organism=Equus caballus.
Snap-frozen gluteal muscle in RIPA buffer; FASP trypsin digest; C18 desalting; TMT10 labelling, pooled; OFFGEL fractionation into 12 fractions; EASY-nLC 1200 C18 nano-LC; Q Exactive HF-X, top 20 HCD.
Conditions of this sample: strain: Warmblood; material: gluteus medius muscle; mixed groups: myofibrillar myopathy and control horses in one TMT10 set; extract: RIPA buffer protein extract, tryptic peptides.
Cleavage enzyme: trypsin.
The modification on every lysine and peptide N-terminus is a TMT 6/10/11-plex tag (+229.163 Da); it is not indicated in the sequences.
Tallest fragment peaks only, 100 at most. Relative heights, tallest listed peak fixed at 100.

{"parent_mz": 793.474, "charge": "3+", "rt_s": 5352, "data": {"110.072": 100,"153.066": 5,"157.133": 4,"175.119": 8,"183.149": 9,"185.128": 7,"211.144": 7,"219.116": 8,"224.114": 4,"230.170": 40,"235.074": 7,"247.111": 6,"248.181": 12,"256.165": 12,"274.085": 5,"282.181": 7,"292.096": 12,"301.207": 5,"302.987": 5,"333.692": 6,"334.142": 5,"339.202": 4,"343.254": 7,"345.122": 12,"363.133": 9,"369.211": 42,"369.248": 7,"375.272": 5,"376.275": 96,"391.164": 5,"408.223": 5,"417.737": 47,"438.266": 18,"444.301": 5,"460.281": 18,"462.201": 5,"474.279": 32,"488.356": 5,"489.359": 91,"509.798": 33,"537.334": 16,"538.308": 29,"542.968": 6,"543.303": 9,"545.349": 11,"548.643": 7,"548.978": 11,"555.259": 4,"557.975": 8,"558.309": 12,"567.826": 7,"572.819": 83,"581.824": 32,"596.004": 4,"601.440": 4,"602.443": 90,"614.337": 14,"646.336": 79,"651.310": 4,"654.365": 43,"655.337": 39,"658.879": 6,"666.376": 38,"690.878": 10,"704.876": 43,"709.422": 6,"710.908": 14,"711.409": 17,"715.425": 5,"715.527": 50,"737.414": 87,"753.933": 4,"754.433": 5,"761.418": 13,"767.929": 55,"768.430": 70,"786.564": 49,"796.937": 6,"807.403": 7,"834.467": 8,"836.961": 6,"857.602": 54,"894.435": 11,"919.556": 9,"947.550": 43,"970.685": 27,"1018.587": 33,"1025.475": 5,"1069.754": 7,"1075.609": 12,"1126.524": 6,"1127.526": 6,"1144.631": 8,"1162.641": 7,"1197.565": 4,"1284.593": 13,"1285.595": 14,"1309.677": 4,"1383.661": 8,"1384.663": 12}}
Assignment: AHVEAPIAGSM[Oxidation]VLAAILLK
Probability correct: 99%
Alternatives: none close
Elemental formula: C103[13C]8H190N24[15N]2O28S
Calculated monoisotopic mass: 2377.4173 Da
Backbone bonds with an ion: 18 of 18
Stretches of unproven order: none
Peak labels:
| m/z | ion |
|---|---|
| 110.072 | imm(H) |
| 376.275 | y1 |
| 489.359 | y2 |
| 602.443 | y3 |
| 737.414 | b5 |
| 572.819 | b10-H2O^2 |
| 646.336 | b11-H2O^2 |
| 857.602 | y6 |
| 715.527 | y4 |
| 786.564 | y5 |
| 417.737 | b6^2 |
| 947.550 | b7 |
| 704.876 | b12^2 |
| 369.211 | b5^2 |
| 230.170 | intact tag |
| 655.337 | b11^2 |
| 666.376 | b4 |
| 1018.587 | b8 |
| 509.798 | b8^2 |
| 474.279 | b7^2 |
| 581.824 | b10^2 |
| 538.308 | b9^2 |
| 970.685 | y7 |
| 438.266 | b2 |
| 537.334 | b3 |
| 761.418 | b13^2 |
| 292.096 | internal-GSM[Oxidation] |
| 1075.609 | b9 |
| 256.165 | internal-LAA |
| 183.149 | internal-PI-CO |
| 363.133 | internal-AGSM[Oxidation] |
| 919.556 | a7 |
| 219.116 | internal-M[Oxidation]V-CO |
| 1144.631 | b10-H2O |
| 834.467 | b6 |
| 185.128 | internal-IA |
| 282.181 | internal-API |
| 369.248 | internal-LAAI |
| 1162.641 | b10 |
| 1069.754 | y8 |
| 211.144 | internal-PI |
| 235.074 | internal-SM[Oxidation] |
| 333.692 | b4^2 |
| 709.422 | a5 |
| 796.937 | b14^2 |
| 247.111 | internal-M[Oxidation]V |
| 274.085 | internal-GSM[Oxidation]-H2O |
| 334.142 | internal-SM[Oxidation]V |
| 301.207 | b1 |
| 391.164 | internal-GSM[Oxidation]V |
| 1309.677 | b11 |
| 157.133 | internal-IA-CO |
| 339.202 | internal-PIAG |